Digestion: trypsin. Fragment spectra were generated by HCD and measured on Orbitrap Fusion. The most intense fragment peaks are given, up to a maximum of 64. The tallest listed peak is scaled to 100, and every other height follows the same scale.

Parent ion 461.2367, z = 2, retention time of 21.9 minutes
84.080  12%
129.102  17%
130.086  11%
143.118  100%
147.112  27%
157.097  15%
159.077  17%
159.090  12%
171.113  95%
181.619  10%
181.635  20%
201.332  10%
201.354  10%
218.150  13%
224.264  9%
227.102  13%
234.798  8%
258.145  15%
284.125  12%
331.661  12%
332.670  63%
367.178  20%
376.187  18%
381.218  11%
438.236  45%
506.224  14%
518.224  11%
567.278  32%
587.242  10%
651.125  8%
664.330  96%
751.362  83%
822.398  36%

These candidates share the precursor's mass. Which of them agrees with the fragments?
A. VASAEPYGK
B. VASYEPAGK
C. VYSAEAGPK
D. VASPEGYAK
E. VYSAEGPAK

Result: D, VASPEGYAK. Matches among the b and y ions: 8 for A, 8 for B, 2 for C, 12 for D and 3 for E.

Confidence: high, 99%
Fragment ions:
ion	m/z
y1	147.112
y2	218.150
y3	381.218
y4	438.236
y5	567.278
y6	664.330
y6++	332.670
y7	751.362
y7++	376.187
y8	822.398
b2	171.113
b3	258.145
y1-H2O	129.102
y1-NH3	130.086
y7-H2O++	367.178
a2	143.118
internal-AS	159.077
internal-PE	227.102
internal-PEG	284.125
internal-PEGYA	518.224
immonium K-NH3	84.080